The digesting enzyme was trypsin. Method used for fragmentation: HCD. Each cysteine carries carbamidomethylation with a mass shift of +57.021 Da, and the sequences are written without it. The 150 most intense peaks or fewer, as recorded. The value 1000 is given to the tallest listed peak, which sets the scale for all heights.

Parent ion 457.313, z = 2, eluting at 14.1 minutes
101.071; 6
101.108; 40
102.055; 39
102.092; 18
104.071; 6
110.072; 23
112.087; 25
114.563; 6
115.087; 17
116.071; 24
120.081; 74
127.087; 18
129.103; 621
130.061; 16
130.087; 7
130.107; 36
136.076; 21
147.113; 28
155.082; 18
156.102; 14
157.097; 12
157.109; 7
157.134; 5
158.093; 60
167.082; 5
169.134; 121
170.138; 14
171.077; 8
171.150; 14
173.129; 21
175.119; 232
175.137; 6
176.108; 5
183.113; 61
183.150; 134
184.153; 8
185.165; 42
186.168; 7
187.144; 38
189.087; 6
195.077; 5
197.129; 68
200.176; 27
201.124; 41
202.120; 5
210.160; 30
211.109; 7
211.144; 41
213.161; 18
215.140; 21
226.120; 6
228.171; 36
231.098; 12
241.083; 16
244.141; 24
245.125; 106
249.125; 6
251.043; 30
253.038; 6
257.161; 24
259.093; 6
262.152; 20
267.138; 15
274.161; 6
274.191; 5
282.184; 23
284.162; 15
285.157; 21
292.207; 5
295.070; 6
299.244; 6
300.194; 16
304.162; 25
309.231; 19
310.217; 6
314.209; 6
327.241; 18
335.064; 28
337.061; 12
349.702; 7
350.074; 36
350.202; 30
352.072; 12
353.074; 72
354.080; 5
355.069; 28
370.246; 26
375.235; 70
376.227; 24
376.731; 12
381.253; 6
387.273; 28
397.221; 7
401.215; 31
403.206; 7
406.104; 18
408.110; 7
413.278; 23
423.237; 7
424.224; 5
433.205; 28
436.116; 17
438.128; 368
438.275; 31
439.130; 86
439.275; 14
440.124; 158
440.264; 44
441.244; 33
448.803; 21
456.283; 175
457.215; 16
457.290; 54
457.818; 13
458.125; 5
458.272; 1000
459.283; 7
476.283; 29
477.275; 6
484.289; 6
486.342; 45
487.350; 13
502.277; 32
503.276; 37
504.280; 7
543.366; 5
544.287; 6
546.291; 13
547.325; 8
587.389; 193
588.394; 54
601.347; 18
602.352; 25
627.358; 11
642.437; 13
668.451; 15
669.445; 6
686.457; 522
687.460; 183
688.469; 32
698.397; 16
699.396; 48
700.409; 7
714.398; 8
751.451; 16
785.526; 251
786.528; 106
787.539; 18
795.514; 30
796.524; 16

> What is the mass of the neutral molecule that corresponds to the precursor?
With 1.00728 as the proton mass, (m/z − 1.00728) × 2 = 912.611 Da.

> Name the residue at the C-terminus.
Arginine, R.

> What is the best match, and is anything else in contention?
KVVTVLVR
Reliability: confident
Not ruled out: nothing close

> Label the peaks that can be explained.
175.119: y1; 274.191: y2; 387.273: y3; 486.342: y4; 587.389: y5; 686.457: y6; 785.526: y7; 228.171: b2; 327.241: b3; 157.109: y1-H2O; 158.093: y1-NH3; 257.161: y2-NH3; 370.246: y3-NH3; 668.451: y6-H2O; 210.160: b2-H2O; 211.144: b2-NH3; 309.231: b3-H2O; 310.217: b3-NH3; 101.108: a1; 200.176: a2; 299.244: a3; 448.803: precursor-NH3^2+; 282.184: internal-VVT-H2O; 300.194: internal-VVT; 314.209: internal-TVL; 413.278: internal-VTVL; 112.087: imm(R-NH3); 487.350: y4 M+1; 588.394: y5 M+1; 687.460: y6 M+1; 688.469: y6 M+2; 786.528: y7 M+1

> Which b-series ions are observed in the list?
b2 and b3.

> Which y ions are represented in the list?
y1, y2, y3, y4, y5, y6 and y7.